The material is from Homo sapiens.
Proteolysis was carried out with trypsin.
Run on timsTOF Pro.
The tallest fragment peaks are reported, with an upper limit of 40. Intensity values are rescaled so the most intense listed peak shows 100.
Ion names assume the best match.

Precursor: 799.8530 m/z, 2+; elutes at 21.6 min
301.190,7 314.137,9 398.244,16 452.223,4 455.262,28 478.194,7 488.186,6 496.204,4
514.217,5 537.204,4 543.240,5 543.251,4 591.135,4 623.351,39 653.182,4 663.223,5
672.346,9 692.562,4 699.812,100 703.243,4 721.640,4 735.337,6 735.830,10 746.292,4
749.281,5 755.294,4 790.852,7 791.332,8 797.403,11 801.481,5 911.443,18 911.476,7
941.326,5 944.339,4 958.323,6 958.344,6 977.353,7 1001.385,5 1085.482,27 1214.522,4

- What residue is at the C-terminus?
  K = lysine.

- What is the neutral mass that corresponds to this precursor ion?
  From (m/z − 1.00728) × 2 we get 1597.691 Da.

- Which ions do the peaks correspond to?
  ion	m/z
y3 +PGK	301.190
y4 +P	398.244
y5 +G	455.262
y7 +PA	623.351
y8 +C[Propionamide]	797.403
y9 +N	911.443
y10 +C[Propionamide]	1085.482
y10(2+)	543.251
y11 +E	1214.522
y13(2+) +PS	699.812
y14(2+) +A	735.337
b5	514.217
b5-H2O	496.204
b8-H2O	958.344
precursor-H2O(2+)	790.852
precursor-NH3(2+)	791.332
internal PSE	314.137
internal PSEC[Propionamide]	488.186

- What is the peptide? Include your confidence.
  EAPSEC[Propionamide]NC[Propionamide]PAGPPGK
How sure: confident